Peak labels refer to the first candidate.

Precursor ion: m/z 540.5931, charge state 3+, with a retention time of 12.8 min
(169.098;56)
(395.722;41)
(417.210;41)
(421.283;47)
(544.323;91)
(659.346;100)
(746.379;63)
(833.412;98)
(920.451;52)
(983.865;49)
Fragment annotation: y5 544.323, y6 +D 659.346, y7 +S 746.379, y8 +S 833.412, y8++ 417.210, y9 +S 920.451, b2 +PA 169.098
Candidates:
1. PASATSGGASSSDGSRPK: very likely, 90%
Modifications: none
Chemical formula: C63H106N22O28
Precursor mass error: +1.7 ppm
Share of listed intensity explained: 79%
Bond coverage: 6 of 17
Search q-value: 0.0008
Neutral mass: 1618.757 Da
Stretches of unproven order: P1-A2, S3-A9, G14-K18

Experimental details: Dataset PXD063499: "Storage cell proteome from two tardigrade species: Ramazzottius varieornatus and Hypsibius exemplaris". Species in the dataset: Ramazzottius varieornatus and Hypsibius exemplaris. The sample: material: storage cells; treatment: starved 48 h. Enzymatic digestion was performed using trypsin. The spectra come from Orbitrap Exploris 480, and fragmentation was by HCD.